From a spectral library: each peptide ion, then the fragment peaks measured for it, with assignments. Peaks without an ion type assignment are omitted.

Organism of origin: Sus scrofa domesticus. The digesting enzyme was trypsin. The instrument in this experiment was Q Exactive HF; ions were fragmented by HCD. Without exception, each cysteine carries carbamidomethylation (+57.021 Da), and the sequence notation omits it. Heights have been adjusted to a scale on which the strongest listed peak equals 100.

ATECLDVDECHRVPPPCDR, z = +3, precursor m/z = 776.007
- 173.092,18% b2
- 175.119,35% y1
- 272.070,13% EC-H2O internal
- 284.125,25% b3-H2O
- 290.082,14% EC internal
- 644.279,11% y5
- 647.300,12% y10++
- 647.803,13% y10++ isotope
- 711.822,48% y11++
- 741.335,65% y6
- 769.335,52% y12++
- 818.870,58% y13++
- 840.409,11% y7
- 876.384,100% y14++
- 932.926,55% y15++
- 933.428,68% y15++ isotope
- 1012.944,46% y16++
- 1077.466,25% y17++
Est. probability: 99%

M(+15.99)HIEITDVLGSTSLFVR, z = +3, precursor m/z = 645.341
- 175.119,14% y1
- 217.082,5% TD internal
- 221.104,6% b2-CH4SO
- 274.187,4% y2
- 285.102,14% b2
- 356.220,4% IEI internal
- 362.179,4% b6-H2O++
- 398.185,14% b3
- 404.232,4% y3-NH3
- 421.256,11% y3
- 428.697,4% b7++
- 478.235,4% b8++
- 527.229,19% b4
- 534.339,12% y4
- 621.373,25% y5
- 640.313,22% b5
- 722.419,16% y6
- 741.364,4% b6
- 792.389,7% b7-CH4SO
- 809.451,23% y7
- 838.374,5% b7-H2O
- 848.466,11% y8-H2O
- 856.387,62% b7
- 866.474,100% y8
- 891.455,6% b8-CH4SO
- 927.464,6% a8
- 937.436,4% b8-H2O
- 955.455,36% b8
- 961.538,4% y9-H2O
- 979.558,20% y9
Est. probability: 98%

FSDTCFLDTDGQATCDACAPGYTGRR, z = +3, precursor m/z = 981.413
- 207.113,16% a2
- 217.081,8% DT internal
- 235.108,12% b2
- 262.085,7% TC internal
- 280.112,10% CF-CO internal
- 286.104,7% SDT-H2O internal
- 304.113,6% SDT internal
- 308.107,9% CF internal
- 318.145,7% PGY internal
- 332.125,10% b3-H2O
- 350.135,11% b3
- 403.717,19% y7++
- 409.154,6% TCF internal
- 433.172,14% b4-H2O
- 439.236,6% y8++
- 451.183,14% b4
- 554.770,31% y10++
- 593.201,6% b5-H2O
- 611.212,7% b5
- 742.822,8% y13++
- 778.340,11% y14++
- 789.401,22% y7-NH3
- 806.428,7% y7
- 860.439,6% y8-NH3
- 870.881,100% y16++
- 928.396,14% y17++
- 978.918,65% y18++
- 1027.430,6% y19-H2O++
- 1027.925,11% y19-NH3++
- 1036.434,69% y19++
- 1083.968,6% y20-H2O++
- 1092.975,59% y20++
- 1108.533,34% y10
- 1166.510,55% y21++
- 1238.021,9% y22-NH3++
- 1246.533,27% y22++
- 1297.057,14% y23++
- 1354.565,12% y24++
- 1398.080,7% y25++
Est. probability: 99%

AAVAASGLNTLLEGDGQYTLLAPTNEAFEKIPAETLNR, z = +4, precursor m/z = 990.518
- 285.156,9% GLN internal
- 313.187,14% b4
- 356.231,5% a5
- 384.225,9% b5
- 442.196,9% PTNE internal
- 503.294,9% y4
- 513.231,8% PTNEA internal
- 528.278,5% b7
- 641.362,10% b8
- 800.427,100% y7
- 838.441,5% b10-H2O
- 856.456,9% b10
- 906.962,6% y16-NH3++
- 913.511,23% y8
- 915.475,65% y16++
- 942.482,6% y17-NH3++
- 950.993,43% y17++
- 969.536,9% b11
- 1007.537,33% y18++
- 1041.608,17% y9
- 1064.078,12% y19++
- 1082.630,7% b12
- 1114.605,14% y20++
- 1115.104,24% y20++ isotope
- 1170.651,16% y10
- 1196.142,9% y21++
- 1211.664,5% b13
- 1317.718,17% y11
- 1388.757,13% y12
- 1829.943,20% y16
- 1900.973,5% y17
- 1901.973,6% y17 isotope
Est. probability: 99%

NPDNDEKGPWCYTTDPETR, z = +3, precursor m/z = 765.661
- 159.092,4% Imm-W
- 175.119,5% y1
- 184.109,4% a2
- 185.092,3% PD-CO internal
- 195.077,8% b2-NH3
- 212.103,6% b2
- 213.088,4% PD internal
- 276.167,23% y2
- 310.104,5% b3-NH3
- 327.131,3% b3
- 341.160,4% GPW internal
- 442.159,4% PDND internal
- 485.236,4% y4-NH3
- 502.263,100% y4
- 617.290,8% y5
- 718.337,17% y6
- 819.386,30% y7
- 870.381,5% y14++
- 982.449,25% y8
- 984.926,4% y16++
- 1042.430,5% y17++
- 1142.480,12% y9
- 1425.616,3% y11
- 1482.629,7% y12
- 1483.639,7% y12 isotope
Est. probability: 99%